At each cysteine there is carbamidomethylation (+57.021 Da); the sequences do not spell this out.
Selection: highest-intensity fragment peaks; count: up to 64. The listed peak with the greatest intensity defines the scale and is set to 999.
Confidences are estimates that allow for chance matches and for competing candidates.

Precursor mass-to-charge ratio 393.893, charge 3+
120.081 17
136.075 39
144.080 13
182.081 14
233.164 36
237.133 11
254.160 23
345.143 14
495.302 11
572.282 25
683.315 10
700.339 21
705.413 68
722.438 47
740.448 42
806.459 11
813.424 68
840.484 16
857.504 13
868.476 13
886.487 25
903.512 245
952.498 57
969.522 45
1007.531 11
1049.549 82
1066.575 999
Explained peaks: Y immonium 136.075, y1 182.081, int. PR 254.160, y2 345.143, int. PRLQ 495.302, y4 572.282, y5-NH3 683.315, y5 700.339, int. PRLQAR 722.438, y6 813.424, y7-NH3 952.498, y7 969.522, y8-NH3 1049.549, y8 1066.575
Proposed peptides: {"LPRLQARYY": "very strong, 99%"}
Modified residues: none
Elemental formula: C55H86N16O13
Monoisotopic mass: 1178.6560 Da
Explained intensity: 74%
Observed mass: 1178.657 Da
Order not shown by the fragments: A6-R7

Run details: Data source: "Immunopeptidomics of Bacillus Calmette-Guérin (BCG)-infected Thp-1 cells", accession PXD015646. Sample details: organism: Homo sapiens infected with Mycobacterium bovis BCG; strain: THP-1; material: macrophage-like cells (PMA-differentiated); treatment: infection with BCG-GFP; extract: HLA class I-bound peptides (W6/32 immunoprecipitation); fraction: pooled even HPLC fractions. Sample preparation did not include digestion with a protease. These spectra were measured on Orbitrap Fusion Lumos.